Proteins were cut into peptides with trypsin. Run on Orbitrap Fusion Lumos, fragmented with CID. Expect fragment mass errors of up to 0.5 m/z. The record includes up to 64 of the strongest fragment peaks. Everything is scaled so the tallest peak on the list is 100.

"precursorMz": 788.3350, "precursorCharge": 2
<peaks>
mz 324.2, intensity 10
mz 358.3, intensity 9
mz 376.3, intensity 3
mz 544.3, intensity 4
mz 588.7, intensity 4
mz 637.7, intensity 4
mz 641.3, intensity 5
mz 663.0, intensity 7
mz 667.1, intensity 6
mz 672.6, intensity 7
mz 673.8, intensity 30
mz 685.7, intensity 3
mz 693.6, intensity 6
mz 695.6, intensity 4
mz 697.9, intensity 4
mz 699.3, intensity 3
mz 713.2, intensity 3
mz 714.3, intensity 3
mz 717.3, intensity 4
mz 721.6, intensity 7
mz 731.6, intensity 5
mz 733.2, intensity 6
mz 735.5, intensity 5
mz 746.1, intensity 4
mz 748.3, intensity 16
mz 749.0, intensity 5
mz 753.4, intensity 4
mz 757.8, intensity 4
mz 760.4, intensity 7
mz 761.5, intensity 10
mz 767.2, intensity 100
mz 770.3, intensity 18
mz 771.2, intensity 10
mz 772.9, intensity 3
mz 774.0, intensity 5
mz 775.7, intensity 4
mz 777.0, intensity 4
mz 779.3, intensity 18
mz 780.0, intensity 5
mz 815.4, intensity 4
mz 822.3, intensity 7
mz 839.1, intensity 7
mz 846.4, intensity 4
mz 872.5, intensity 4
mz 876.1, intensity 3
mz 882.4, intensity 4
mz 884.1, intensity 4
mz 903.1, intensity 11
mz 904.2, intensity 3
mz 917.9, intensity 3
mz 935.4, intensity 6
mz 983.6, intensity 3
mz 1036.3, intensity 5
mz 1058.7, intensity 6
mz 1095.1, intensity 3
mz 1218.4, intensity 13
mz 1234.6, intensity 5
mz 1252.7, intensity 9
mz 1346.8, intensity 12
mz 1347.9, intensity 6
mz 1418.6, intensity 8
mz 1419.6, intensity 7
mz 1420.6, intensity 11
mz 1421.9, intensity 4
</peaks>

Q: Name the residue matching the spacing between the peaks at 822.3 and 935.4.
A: Taking the difference yields 113.1, in agreement with leucine or isoleucine (L/I), residue mass 113.1.

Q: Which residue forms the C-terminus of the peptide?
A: Arginine, i.e. R.

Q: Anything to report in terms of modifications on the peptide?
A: Yes, namely a TMT 6/10/11-plex tag on the N-terminus, methylthio (MMTS) blocking on C4 and methylthio (MMTS) blocking on C9.

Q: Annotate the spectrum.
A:
324.2 y2 +C(+45.99)R
641.3 y5 +TSE
903.1 y7 +C(+45.99)L
1218.4 y9 +WE
358.3 b1 +(+229.16)-Q
544.3 b2 +W
822.3 b4 +EC(+45.99)
935.4 b5 +L
1252.7 b8 +TSE
1234.6 b8-H2O
779.3 precursor-H2O²⁺
904.2 y7 iso1

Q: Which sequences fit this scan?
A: (+229.16)-QWEC(+45.99)LTSEC(+45.99)R - 0.99